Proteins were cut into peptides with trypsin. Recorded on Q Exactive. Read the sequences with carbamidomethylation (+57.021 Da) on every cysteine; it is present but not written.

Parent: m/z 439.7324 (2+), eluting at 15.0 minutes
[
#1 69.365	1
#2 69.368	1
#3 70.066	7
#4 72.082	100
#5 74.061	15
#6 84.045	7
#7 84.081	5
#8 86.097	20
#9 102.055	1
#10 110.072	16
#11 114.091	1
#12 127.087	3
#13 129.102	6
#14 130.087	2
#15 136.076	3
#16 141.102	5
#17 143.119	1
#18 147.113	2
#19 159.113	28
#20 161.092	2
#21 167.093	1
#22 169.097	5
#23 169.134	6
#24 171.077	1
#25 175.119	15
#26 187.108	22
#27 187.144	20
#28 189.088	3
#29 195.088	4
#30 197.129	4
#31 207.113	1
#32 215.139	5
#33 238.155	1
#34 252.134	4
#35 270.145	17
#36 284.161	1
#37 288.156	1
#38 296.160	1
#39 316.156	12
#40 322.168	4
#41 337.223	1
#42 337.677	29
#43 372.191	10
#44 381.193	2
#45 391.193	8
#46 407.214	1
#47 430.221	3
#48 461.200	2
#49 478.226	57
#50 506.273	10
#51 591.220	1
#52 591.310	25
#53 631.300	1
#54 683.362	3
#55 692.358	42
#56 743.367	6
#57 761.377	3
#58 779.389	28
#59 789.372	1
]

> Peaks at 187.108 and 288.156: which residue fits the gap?
A gap of 101.048 fits threonine (T), residue mass 101.048.

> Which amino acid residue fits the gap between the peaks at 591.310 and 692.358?
It works out to 101.048, which fits threonine (T) (residue mass 101.048).

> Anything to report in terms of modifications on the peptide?
The answer is no.

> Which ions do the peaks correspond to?
  175.12 y1 +R
  391.19 y3 +SE
  478.23 y4 +S
  591.31 y5 +I
  296.16 y5 2+
  692.36 y6 +T
  779.39 y7 +S
  187.11 b2 +VS
  288.16 b3 +T
  461.20 y4-NH3
  337.68 y6-H2O 2+
  761.38 y7-H2O
  381.19 y7-H2O 2+
  169.10 b2-H2O
  270.15 b3-H2O
  159.11 a2
  161.09 internal ST-CO
  171.08 internal ST-H2O
  187.14 internal TI-CO
  189.09 internal ST
  197.13 internal TI-H2O
  215.14 internal TI
  72.08 imm(V)
  74.06 imm(T)
  84.05 imm(E-H2O)
  86.10 imm(L/I)
  102.06 imm(E)

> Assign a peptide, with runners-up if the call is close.
VSTISSER
Certainty: very strong, 99%